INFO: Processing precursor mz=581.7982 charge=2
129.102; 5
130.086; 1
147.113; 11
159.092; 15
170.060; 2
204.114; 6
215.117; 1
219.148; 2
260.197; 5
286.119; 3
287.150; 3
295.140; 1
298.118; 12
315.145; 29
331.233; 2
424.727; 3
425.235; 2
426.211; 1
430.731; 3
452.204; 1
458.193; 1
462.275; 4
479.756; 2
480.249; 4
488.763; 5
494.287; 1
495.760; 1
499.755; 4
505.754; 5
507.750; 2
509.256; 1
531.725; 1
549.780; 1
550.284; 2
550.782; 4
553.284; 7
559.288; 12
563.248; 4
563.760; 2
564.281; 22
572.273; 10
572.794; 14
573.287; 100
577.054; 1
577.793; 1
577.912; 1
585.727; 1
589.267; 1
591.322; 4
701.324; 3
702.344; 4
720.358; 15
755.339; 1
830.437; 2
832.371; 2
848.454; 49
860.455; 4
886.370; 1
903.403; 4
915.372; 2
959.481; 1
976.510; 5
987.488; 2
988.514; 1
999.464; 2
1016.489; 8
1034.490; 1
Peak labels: 147.113 y1; 260.197 y2; 331.233 y3; 462.275 y4; 591.322 y5; 720.358 y6; 848.454 y7; 424.727 y7++; 976.510 y8; 488.763 y8++; 315.145 b2; 701.324 b5; 832.371 b6; 903.403 b7; 452.204 b7++; 1016.489 b8; 129.102 y1-H2O; 130.086 y1-NH3; 702.344 y6-H2O; 830.437 y7-H2O; 959.481 y8-NH3; 479.756 y8-H2O++; 480.249 y8-NH3++; 298.118 b2-NH3; 426.211 b3-NH3; 886.370 b7-NH3; 999.464 b8-NH3; 287.150 a2; 572.794 precursor-H2O++; 573.287 precursor-NH3++; 159.092 imm(W)
Top candidate: WQKEEMALK 99%
Cleavages seen: 8 of 8 | Observed mass: 1161.582 Da

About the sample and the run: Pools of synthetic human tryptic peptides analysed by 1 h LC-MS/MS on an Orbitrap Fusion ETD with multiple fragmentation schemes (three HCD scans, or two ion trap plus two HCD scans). Sample conditions: run type: standard. Method used for fragmentation: HCD. Sample: chemically synthesised peptides.